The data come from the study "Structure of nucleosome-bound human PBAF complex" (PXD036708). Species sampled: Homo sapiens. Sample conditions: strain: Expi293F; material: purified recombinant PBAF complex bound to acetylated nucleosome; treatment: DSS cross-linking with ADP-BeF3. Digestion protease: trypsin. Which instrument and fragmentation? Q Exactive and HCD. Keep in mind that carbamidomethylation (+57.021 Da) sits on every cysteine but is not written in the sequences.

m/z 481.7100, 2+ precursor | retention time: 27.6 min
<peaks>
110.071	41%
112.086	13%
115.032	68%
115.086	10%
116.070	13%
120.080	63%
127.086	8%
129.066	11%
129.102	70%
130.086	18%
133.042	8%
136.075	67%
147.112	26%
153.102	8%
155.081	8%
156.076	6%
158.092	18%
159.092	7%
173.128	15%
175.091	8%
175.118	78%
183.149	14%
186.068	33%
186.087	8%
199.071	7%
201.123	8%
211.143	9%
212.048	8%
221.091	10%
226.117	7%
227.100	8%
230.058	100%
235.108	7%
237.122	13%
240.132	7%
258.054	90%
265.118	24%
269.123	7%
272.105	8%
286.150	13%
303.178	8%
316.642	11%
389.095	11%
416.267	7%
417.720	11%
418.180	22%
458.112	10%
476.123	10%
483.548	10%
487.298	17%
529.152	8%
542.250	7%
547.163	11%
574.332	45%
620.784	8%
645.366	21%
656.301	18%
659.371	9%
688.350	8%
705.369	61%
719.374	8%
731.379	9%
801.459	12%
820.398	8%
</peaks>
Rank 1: CD(-h2o)MSALQR [fairly high]
Calculated mass: 961.4110 Da
Precursor error: -5.7 ppm
Explained intensity: 39%
Bond coverage: 6 of 7
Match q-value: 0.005
Source protein: SWI/SNF-related matrix-associated actin-dependent regulator of chromatin subfamily A member 4 (SMARCA4, P51532)
Protein positions: 998-1005
Neutral mass: 961.405 Da
Order not shown by the fragments: C1-D2
Matched peaks: y1 at 175.118; y2 at 303.178; y4 at 487.298; y5 at 574.332; y6 at 705.369; b2 at 258.054; b3 at 389.095; b4 at 476.123; b5 at 547.163; y1-NH3 at 158.092; y2-NH3 at 286.150; y6-NH3 at 688.350; b4-H2O at 458.112; b5-H2O at 529.152; a1 at 133.042; a2 at 230.058; imm R-NH3 at 112.086